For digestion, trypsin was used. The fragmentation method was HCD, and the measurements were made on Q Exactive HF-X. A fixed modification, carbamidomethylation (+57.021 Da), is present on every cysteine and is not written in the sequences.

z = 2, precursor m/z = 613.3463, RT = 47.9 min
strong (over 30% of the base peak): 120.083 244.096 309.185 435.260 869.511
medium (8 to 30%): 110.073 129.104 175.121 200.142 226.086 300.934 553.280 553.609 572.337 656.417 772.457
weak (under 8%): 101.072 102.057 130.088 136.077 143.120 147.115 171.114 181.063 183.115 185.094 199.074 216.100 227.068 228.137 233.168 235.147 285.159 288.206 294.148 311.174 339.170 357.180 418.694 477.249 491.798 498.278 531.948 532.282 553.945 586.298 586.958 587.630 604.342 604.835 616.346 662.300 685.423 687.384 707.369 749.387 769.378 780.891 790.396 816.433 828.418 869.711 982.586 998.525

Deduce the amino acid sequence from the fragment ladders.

The precursor at m/z 613.3463 with charge 2+ has a neutral mass of 1224.678 Da.

The y series is read from the C-terminus and starts from water plus a proton (19.018):
y1 175.121: +156.103 = R
y2 288.206: +113.085 = L/I
y4 572.337: +284.131 = a gap (could be F + H, in either order)
y5 685.423: +113.086 = L/I
y6 772.457: +87.034 = S
y7 869.511: +97.054 = P
y8 982.586: +113.075 = L/I
Going from the last y ion to the whole peptide (MH+): 243.10 = a gap (could be D + Q, or E + N, or G + W, in either order)

From a start of one proton (1.007), the b ions read from the N-terminal end:
b2 244.096: +243.089 = a gap (could be D + Q, or E + N, or G + W, in either order)
b3 357.180: +113.084 = L/I

Partial sequence: <243.089>LPSL<284.131>LR. Leu and Ile weigh the same, so both are written L.

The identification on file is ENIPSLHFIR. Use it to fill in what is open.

Gap 243.089 -> EN (243.086)
Gap 284.131 -> HF (284.127)
The whole peptide comes to 1224.662 Da, against 1224.678 measured.

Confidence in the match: firm, 99%
Assignments:
* 869.511 = y7
* 244.096 = b2
* 435.260 = y7++
* 120.083 = imm(F)
* 226.086 = b2-H2O
* 200.142 = int NI-CO
* 772.457 = y6
* 572.337 = y4
* 175.121 = y1
* 110.073 = imm(H)
* 604.342 = precursor-H2O++
* 228.137 = int NI
* 102.057 = a1
* 604.835 = precursor-NH3++
* 357.180 = b3
* 216.100 = a2
* 685.423 = y5
* 982.586 = y8
* 185.094 = int PS
* 288.206 = y2
* 491.798 = y8++
* 227.068 = b2-NH3
* 339.170 = b3-H2O